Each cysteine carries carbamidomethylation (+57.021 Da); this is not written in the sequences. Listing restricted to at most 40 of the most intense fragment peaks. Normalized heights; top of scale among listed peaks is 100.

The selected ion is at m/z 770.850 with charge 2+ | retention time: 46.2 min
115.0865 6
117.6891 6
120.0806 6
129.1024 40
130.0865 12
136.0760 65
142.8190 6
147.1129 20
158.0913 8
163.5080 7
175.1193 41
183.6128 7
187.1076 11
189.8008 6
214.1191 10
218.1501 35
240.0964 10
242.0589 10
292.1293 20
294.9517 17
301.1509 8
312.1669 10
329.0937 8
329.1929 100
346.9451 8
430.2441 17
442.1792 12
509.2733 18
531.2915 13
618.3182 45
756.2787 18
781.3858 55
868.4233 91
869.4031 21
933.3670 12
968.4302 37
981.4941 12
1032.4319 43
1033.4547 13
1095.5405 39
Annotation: y1 at 175.1193, y3 at 329.1929, y4 at 430.2441, y5 at 531.2915, y6 at 618.3182, y7 at 781.3858, y8 at 868.4233, y9 at 981.4941, y11 at 1095.5405, y1-NH3 at 158.0913, y3-NH3 at 312.1669, VS internal at 187.1076, imm. Y at 136.0760
Rank 1: [+42.0106]-GVSCGGLSYSTTPGR
Assignment confidence: 0.90
Other candidates: none in contention
Modifications: acetylation on the N-terminus | Elemental formula: C63H101N19O24S | Explained intensity: 55% | Source protein: Keratin, type II cuticular Hb5 (KRT85, P78386) | Residues the ladder does not order: G1-C4, P13-G14

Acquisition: The sample derives from Homo sapiens. MS/MS fragmentation: HCD.